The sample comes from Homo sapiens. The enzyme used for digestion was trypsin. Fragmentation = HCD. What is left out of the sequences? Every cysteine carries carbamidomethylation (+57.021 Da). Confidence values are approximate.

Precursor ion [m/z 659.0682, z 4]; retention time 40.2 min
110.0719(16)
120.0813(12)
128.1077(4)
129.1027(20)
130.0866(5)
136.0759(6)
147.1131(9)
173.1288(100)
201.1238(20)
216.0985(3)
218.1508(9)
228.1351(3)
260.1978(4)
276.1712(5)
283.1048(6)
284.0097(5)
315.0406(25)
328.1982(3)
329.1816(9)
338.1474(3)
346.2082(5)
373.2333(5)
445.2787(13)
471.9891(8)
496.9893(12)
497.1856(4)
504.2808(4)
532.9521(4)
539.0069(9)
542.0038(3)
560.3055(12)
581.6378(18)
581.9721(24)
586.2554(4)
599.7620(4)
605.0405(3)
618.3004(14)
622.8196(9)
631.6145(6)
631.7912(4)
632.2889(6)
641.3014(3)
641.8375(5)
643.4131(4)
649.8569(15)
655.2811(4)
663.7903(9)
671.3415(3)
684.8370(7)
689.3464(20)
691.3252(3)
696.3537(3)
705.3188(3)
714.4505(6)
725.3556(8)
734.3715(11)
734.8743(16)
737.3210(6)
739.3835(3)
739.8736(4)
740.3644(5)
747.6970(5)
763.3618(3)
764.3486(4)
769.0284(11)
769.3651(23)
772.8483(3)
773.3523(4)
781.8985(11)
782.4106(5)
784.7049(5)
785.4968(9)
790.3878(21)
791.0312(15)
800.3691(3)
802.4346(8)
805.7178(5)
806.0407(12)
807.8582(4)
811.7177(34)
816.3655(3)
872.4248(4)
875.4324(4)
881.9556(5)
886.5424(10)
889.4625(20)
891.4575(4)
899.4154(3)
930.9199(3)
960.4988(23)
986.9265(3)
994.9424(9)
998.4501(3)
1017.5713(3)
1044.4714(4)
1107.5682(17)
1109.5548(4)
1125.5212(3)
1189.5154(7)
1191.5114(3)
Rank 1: SIQMM[Oxidation]RQYTSFHFASLEDVQAK (prob. 50%); else SIQM[Oxidation]MRQYTSFHFASLEDVQAK (prob. 45%)
Marked peaks, taking the likeliest candidate:
immonium H 110.0719
immonium F 120.0813
y1-H2O 129.1027
y1-NH3 130.0866
immonium Y 136.0759
y1 147.1131
a2 173.1288
b2 201.1238
y2 218.1508
internal VQ 228.1351
y3-H2O 328.1982
b3 329.1816
y3 346.2082
y4 445.2787
y5 560.3055
y11 2+ 622.8196
y6-H2O 671.3415
y6 689.3464
y12 2+ 696.3537
y18 3+ 725.3556
y13 2+ 739.8736
b6 763.3618
y19 3+ 769.0284
y19 3+ isotope 769.3651
y14 2+ 790.3878
y7 802.4346
b20 3+ 806.0407
y20 3+ 811.7177
y8 889.4625
y9 960.4988
y10 1107.5682